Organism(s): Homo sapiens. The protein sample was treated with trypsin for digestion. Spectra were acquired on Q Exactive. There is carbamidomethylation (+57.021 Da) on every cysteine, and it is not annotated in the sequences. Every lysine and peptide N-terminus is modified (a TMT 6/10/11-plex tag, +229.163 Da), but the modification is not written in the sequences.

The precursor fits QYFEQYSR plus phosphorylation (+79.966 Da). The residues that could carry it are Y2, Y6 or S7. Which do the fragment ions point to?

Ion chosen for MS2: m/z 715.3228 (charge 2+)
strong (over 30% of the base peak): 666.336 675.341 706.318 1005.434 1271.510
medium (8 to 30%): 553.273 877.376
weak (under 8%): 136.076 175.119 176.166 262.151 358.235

ion(s): y4 at 553.273, b4 at 877.376 and b5 at 1005.434 | fits: Y2 | does not fit: Y6. Y2, not S7, is consistent with y4 at 553.273, b4 at 877.376 and b5 at 1005.434. The site turns out to be Y2: QY[Phospho]FEQYSR.

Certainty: firm, 99%
Peak labels: {"y1": 175.119, "y2": 262.151, "y4": 553.273, "b1": 358.235, "b4": 877.376, "b5": 1005.434, "prec-H3PO4²⁺": 666.336, "prec-H2O²⁺": 706.318, "imm Y": 136.076}